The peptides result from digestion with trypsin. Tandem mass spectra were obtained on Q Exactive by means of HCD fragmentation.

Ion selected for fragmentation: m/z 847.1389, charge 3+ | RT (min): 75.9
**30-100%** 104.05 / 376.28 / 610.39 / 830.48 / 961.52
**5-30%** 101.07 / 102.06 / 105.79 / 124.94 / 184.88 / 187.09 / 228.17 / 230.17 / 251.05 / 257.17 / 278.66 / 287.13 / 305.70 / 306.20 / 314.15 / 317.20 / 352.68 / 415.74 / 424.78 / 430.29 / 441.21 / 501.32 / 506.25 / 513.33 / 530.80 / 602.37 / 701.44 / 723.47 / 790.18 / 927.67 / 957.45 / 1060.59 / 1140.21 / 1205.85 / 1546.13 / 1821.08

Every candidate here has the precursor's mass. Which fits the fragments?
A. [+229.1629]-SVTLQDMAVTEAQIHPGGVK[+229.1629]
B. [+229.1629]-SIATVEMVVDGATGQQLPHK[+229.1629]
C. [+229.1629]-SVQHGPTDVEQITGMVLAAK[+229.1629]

Pick B, [+229.1629]-SIATVEMVVDGATGQQLPHK[+229.1629].

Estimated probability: 99%
What each peak is: 101.07 -> Q immonium, 102.06 -> E immonium, 104.05 -> M immonium, 230.17 -> whole tag, 257.17 -> y2^2+, 287.13 -> int. TGQ, 305.70 -> y3^2+, 314.15 -> int. GQQ, 317.20 -> b1, 376.28 -> y1, 430.29 -> b2, 501.32 -> b3, 513.33 -> y2, 602.37 -> b4, 610.39 -> y3, 701.44 -> b5, 723.47 -> y4, 830.48 -> b6, 961.52 -> b7, 1060.59 -> b8